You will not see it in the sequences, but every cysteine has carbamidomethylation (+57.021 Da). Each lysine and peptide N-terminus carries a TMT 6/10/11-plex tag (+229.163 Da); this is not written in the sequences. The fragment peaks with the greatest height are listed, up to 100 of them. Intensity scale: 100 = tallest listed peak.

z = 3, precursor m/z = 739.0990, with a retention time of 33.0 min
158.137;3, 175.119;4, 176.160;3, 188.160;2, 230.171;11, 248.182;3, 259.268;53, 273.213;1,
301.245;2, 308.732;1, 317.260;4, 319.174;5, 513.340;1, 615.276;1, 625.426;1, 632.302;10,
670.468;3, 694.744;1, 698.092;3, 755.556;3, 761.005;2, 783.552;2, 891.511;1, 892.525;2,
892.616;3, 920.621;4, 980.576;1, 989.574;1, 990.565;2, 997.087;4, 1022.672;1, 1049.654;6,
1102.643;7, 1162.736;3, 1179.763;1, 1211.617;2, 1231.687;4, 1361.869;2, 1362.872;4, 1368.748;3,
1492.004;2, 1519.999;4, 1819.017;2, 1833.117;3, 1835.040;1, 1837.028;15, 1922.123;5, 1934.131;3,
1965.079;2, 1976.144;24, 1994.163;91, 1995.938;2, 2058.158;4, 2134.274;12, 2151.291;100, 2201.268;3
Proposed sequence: M[Oxidation]KLHELKPSEGSR
Assignment confidence: 0.90
Modifications: oxidation on M1 | Error: -0.5 ppm | Share of listed intensity explained: 15% | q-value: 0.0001
Annotated peaks: y1 175.119, tag ion 230.171, y3 319.174, y6-NH3 615.276, y6 632.302, b2-CH4SO 670.468, b3-CH4SO 783.552, b5-CH4SO 1049.654, y8 1102.643, b6-CH4SO 1162.736, y9 1231.687, y10 1368.748, b7-CH4SO 1519.999, b10-CH4SO 1833.117

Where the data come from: The analysed material came from Bacillus subtilis PY79. Experimental condition: strain: PY79; material: mature spores; extract: high pH reversed-phase peptide fraction; fraction: 6. Digestion protease: trypsin. Mass spectrometer used: Orbitrap Fusion.